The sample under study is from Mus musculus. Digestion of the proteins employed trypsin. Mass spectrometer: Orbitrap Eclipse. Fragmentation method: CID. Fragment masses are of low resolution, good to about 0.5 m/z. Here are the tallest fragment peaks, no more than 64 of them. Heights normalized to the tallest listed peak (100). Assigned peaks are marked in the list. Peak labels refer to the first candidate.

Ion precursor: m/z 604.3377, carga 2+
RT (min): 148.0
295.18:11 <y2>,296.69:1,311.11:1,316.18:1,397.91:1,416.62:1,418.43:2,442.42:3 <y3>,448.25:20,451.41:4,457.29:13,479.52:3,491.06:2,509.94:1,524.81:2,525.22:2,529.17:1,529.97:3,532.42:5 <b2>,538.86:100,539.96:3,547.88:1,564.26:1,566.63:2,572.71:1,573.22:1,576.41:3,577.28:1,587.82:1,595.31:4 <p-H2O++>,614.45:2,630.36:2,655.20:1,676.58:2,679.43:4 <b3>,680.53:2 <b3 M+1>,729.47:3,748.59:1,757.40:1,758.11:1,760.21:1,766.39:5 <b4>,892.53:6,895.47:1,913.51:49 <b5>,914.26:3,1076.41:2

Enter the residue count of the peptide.
7 residues.

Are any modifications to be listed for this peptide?
Yes, the peptide is modified: a TMTpro tag on the N-terminus.

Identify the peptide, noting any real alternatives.
(tmtpro)-NIFSFYL [very strong, 98%]

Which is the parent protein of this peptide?
Cathepsin D (Ctsd, P18242), residues 225 to 231; the same sequence is also encoded elsewhere (other genes: 1).